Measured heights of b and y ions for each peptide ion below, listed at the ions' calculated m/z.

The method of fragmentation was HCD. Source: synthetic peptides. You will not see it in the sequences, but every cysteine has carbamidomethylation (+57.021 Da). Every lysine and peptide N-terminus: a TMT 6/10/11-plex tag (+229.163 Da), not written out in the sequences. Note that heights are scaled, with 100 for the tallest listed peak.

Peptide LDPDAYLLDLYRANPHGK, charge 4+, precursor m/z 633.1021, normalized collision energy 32
* 1245.656 / 6 = b(9)
* 1017.545 / 19 = b(7)
* 931.996 / 39 = b(14) 2+
* 904.461 / 65 = b(6)
* 895.002 / 10 = y(13) 2+
* 874.975 / 6 = b(13) 2+
* 813.470 / 35 = y(12) 2+
* 756.928 / 100 = y(11) 2+
* 741.398 / 65 = b(5)
* 700.386 / 94 = y(10) 2+
* 691.376 / 10 = y(16) 3+
* 670.361 / 26 = b(4)
* 667.409 / 6 = y(4)
* 642.872 / 29 = y(9) 2+
* 620.682 / 3 = y(14) 3+
* 597.003 / 6 = y(13) 3+
* 586.330 / 16 = y(8) 2+
* 570.356 / 6 = y(3)
* 542.649 / 13 = y(12) 3+
* 504.954 / 10 = y(11) 3+
* 504.799 / 3 = y(7) 2+
* 458.281 / 19 = b(2)
* 433.297 / 35 = y(2)
* 428.917 / 6 = y(9) 3+
* 376.276 / 6 = y(1)
* 334.208 / 13 = y(4) 2+
* 285.682 / 3 = y(3) 2+

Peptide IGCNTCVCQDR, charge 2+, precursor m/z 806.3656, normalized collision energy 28
* 1437.612 / 41 = b(10)
* 1269.477 / 41 = y(10)
* 1212.455 / 9 = y(9)
* 1194.527 / 6 = b(8)
* 1052.425 / 10 = y(8)
* 1034.496 / 32 = b(7)
* 938.382 / 7 = y(7)
* 935.428 / 19 = b(6)
* 837.334 / 11 = y(6)
* 775.397 / 15 = b(5)
* 674.349 / 10 = b(4)
* 578.235 / 8 = y(4)
* 560.306 / 9 = b(3)
* 418.204 / 6 = y(3)
* 400.276 / 11 = b(2)
* 343.254 / 59 = b(1)
* 290.146 / 4 = y(2)
* 175.119 / 100 = y(1)

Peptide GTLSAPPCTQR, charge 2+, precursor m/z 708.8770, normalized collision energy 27
* 1242.635 / 11 = b(10)
* 1130.562 / 5 = y(10)
* 1114.576 / 6 = b(9)
* 1029.515 / 11 = y(9)
* 1013.529 / 5 = b(8)
* 916.431 / 25 = y(8)
* 758.361 / 74 = y(6)
* 756.445 / 5 = b(6)
* 661.309 / 8 = y(5)
* 659.393 / 100 = b(5)
* 588.355 / 33 = b(4)
* 501.323 / 30 = b(3)
* 404.225 / 6 = y(3)
* 388.239 / 19 = b(2)
* 287.192 / 13 = b(1)
* 175.119 / 33 = y(1)

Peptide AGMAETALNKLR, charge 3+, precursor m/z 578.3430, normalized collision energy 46
* 1432.814 / 8 = y(11)
* 1244.752 / 21 = y(9)
* 1173.715 / 17 = y(8)
* 1088.561 / 16 = b(9)
* 1044.673 / 25 = y(7)
* 974.518 / 13 = b(8)
* 943.625 / 23 = y(6)
* 872.588 / 16 = y(5)
* 861.434 / 41 = b(7)
* 790.397 / 54 = b(6)
* 779.955 / 7 = b(11) 2+
* 759.504 / 21 = y(4)
* 716.911 / 11 = y(11) 2+
* 689.349 / 93 = b(5)
* 645.461 / 6 = y(3)
* 622.880 / 5 = y(9) 2+
* 587.361 / 5 = y(8) 2+
* 560.306 / 98 = b(4)
* 522.840 / 14 = y(7) 2+
* 489.269 / 100 = b(3)
* 472.316 / 24 = y(6) 2+
* 358.229 / 43 = b(2)
* 301.207 / 26 = b(1)
* 288.203 / 12 = y(2)
* 175.119 / 66 = y(1)

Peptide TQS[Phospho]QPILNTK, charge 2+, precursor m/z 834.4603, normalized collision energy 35
* 1042.646 / 16 = y(7)
* 914.587 / 100 = y(6)
* 817.534 / 8 = y(5)
* 704.450 / 56 = y(4)
* 591.366 / 67 = y(3)
* 477.323 / 41 = y(2)
* 459.276 / 54 = b(2)
* 376.276 / 74 = y(1)
* 331.218 / 53 = b(1)

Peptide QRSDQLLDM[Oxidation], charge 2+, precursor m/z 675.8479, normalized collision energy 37
* 1185.642 / 7 = b(8)
* 1070.616 / 6 = b(7)
* 957.531 / 17 = b(6)
* 844.447 / 19 = b(5)
* 716.389 / 27 = b(4)
* 593.325 / 100 = b(8) 2+
* 535.811 / 29 = b(7) 2+
* 514.330 / 2 = b(2)
* 479.269 / 39 = b(6) 2+
* 422.727 / 44 = b(5) 2+
* 394.164 / 2 = y(3)
* 358.698 / 84 = b(4) 2+
* 358.229 / 3 = b(1)
* 281.080 / 14 = y(2)
* 166.053 / 12 = y(1)

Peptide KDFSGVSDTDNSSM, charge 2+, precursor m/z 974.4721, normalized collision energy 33
* 1624.822 / 1 = b(11)
* 1510.779 / 4 = b(10)
* 1395.752 / 2 = b(9)
* 1294.704 / 10 = b(8)
* 1179.677 / 5 = b(7)
* 1092.645 / 15 = b(6)
* 993.577 / 10 = b(5)
* 936.555 / 7 = b(4)
* 899.947 / 12 = b(13) 2+
* 856.431 / 32 = b(12) 2+
* 849.523 / 6 = b(3)
* 812.915 / 59 = b(11) 2+
* 755.893 / 100 = b(10) 2+
* 702.455 / 27 = b(2)
* 698.380 / 13 = b(9) 2+
* 654.240 / 1 = y(6)
* 647.856 / 88 = b(8) 2+
* 590.342 / 13 = b(7) 2+
* 587.428 / 10 = b(1)
* 438.165 / 1 = y(4)
* 324.122 / 2 = y(3)
* 237.090 / 7 = y(2)
* 150.058 / 5 = y(1)

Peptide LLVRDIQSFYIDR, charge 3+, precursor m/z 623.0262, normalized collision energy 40
* 1464.841 / 3 = b(10)
* 1301.778 / 4 = b(9)
* 1156.563 / 12 = y(9)
* 1154.709 / 4 = b(8)
* 1067.677 / 1 = b(7)
* 1041.536 / 16 = y(8)
* 939.619 / 1 = b(6)
* 928.452 / 17 = y(7)
* 846.980 / 18 = b(12) 2+
* 826.535 / 3 = b(5)
* 800.394 / 29 = y(6)
* 789.466 / 3 = b(11) 2+
* 762.912 / 8 = y(12) 2+
* 732.924 / 16 = b(10) 2+
* 713.362 / 12 = y(5)
* 706.370 / 4 = y(11) 2+
* 656.836 / 1 = y(10) 2+
* 651.393 / 27 = b(9) 2+
* 577.858 / 26 = b(8) 2+
* 566.293 / 14 = y(4)
* 555.407 / 19 = b(3)
* 534.342 / 12 = b(7) 2+
* 470.313 / 4 = b(6) 2+
* 456.338 / 30 = b(2)
* 413.771 / 27 = b(5) 2+
* 403.230 / 8 = y(3)
* 356.258 / 6 = b(4) 2+
* 343.254 / 21 = b(1)
* 290.146 / 7 = y(2)
* 175.119 / 100 = y(1)